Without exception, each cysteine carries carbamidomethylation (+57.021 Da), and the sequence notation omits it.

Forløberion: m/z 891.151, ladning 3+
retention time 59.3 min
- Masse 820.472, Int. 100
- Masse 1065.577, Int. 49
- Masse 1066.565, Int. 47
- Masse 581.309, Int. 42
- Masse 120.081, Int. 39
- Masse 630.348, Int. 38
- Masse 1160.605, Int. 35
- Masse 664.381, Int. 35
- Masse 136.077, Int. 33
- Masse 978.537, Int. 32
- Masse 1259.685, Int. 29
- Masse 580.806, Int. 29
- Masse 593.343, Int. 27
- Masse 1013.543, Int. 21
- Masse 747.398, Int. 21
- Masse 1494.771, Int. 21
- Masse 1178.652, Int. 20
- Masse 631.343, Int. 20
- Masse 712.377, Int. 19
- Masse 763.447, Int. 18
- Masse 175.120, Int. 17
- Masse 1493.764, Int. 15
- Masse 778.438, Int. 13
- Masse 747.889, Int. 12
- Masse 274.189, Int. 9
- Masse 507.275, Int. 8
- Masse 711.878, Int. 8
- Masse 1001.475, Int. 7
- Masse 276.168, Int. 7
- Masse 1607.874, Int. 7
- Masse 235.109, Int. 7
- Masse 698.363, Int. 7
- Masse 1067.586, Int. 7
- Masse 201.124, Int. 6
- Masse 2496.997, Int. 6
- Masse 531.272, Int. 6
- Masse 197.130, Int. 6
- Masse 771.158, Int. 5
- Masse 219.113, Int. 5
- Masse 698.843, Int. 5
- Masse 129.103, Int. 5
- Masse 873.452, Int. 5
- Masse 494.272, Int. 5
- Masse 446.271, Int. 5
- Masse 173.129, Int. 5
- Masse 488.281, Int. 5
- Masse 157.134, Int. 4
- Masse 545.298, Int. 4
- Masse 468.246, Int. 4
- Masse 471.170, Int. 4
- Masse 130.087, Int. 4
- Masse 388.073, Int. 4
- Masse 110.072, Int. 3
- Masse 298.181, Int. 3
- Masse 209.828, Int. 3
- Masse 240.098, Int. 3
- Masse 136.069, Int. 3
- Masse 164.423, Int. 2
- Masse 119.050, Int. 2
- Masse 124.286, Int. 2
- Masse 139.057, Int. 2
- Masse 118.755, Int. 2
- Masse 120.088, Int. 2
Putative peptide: VVTQGTREAAFVYAISSAGVAFAVTR (prob. 98%)
Mods: none
Elemental formula: C120H191N33O36
Calculated mass: 2670.4129 Da
Intensity explained: 75%
Bonds covered: 14 of 25
Neutral mass: 2670.431 Da
Peak identities: {"y8": 820.472, "y11": 1065.577, "y12-NH3²⁺": 581.309, "imm. F": 120.081, "b12²⁺": 630.348, "b11": 1160.605, "y6": 664.381, "imm. Y": 136.077, "y10": 978.537, "b12": 1259.685, "b11²⁺": 580.806, "y5": 593.343, "b10": 1013.543, "b14²⁺": 747.398, "y15-NH3": 1494.771, "y12": 1178.652, "y7": 763.447, "y1": 175.120, "b14": 1493.764, "y15-NH3²⁺": 747.889, "b10²⁺": 507.275, "b13²⁺": 711.878, "y2": 276.168, "internal YA": 235.109, "y14-NH3²⁺": 698.363, "internal VT": 201.124, "internal AF": 219.113, "y4": 446.271, "internal VT-CO": 173.129, "b5-NH3": 468.246}

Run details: The specimen is from Homo sapiens. Proteolysis: trypsin. Frag. method: HCD.